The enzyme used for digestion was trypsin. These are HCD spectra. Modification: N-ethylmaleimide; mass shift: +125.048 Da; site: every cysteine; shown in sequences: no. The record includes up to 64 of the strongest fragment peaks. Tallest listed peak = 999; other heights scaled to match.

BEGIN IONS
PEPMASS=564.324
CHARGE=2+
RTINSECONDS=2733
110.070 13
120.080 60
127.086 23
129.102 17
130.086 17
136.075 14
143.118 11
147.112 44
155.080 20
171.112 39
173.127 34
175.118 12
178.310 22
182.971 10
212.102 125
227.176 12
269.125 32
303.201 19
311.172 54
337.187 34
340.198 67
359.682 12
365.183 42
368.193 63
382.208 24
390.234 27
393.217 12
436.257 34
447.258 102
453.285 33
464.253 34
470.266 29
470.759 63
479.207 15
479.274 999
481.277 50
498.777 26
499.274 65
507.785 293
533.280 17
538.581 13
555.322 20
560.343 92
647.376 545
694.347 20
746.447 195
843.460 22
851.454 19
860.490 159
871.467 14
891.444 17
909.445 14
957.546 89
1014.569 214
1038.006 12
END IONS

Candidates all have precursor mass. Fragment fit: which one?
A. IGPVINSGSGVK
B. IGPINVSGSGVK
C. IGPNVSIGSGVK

C, peptide IGPNVSIGSGVK.

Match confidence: 99%
Annotated peaks:
* 127.086 = GP-CO internal
* 129.102 = y1-H2O
* 130.086 = y1-NH3
* 143.118 = a2
* 147.112 = y1
* 155.080 = GP internal
* 171.112 = b2
* 212.102 = PN internal
* 269.125 = GPN internal
* 303.201 = y3
* 311.172 = PNV internal
* 365.183 = b4-NH3
* 368.193 = GPNV internal
* 382.208 = b4
* 390.234 = y4
* 447.258 = y5
* 453.285 = a5
* 464.253 = b5-NH3
* 470.266 = y10-H2O++
* 470.759 = y10-NH3++
* 479.274 = y10++
* 481.277 = b5
* 498.777 = y11-H2O++
* 499.274 = y11-NH3++
* 507.785 = y11++
* 555.322 = precursor-H2O++
* 560.343 = y6
* 647.376 = y7
* 746.447 = y8
* 843.460 = y9-NH3
* 860.490 = y9
* 957.546 = y10
* 1014.569 = y11